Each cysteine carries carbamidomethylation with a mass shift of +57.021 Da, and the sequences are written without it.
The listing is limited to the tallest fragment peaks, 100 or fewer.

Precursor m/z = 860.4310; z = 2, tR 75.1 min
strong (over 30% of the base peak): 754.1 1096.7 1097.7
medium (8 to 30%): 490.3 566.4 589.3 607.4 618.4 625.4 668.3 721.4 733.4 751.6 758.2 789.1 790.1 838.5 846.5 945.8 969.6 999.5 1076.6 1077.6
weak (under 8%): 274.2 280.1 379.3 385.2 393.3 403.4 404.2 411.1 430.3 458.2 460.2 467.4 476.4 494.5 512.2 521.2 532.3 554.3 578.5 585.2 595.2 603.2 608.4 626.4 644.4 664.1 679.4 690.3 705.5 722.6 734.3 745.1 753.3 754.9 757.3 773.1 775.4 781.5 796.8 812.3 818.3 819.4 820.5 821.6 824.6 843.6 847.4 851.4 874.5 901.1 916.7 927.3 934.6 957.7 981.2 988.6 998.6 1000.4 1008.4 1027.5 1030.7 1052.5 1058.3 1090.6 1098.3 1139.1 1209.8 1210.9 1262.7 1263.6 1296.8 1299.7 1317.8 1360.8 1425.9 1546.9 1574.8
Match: SALWWMVLDQSEVR
Assignment confidence: fairly confident
Not ruled out: none close
PTMs: none
Cleavages seen: 10 of 13
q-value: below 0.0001
Order taken from the database: S1-A2, L3-W4, V13-R14
Assigned peaks:
mz,ion
274.2,y2
403.4,y3
430.3,a4
458.2,b4
490.3,y4
618.4,y5
644.4,b5
733.4,y6
734.3,y6 isotope
775.4,b6
781.5,y12 2+
846.5,y7
874.5,b7
969.6,b8-H2O
1076.6,y9
1262.7,y10
1299.7,b11-H2O
1317.8,b11

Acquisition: The sample analysed here came from Cutibacterium granulosum DSM 20700. Proteins were proteolysed with trypsin. Recorded with CID fragmentation (instrument: Orbitrap Fusion Lumos). MS2 resolution: low (0.5 m/z tolerance).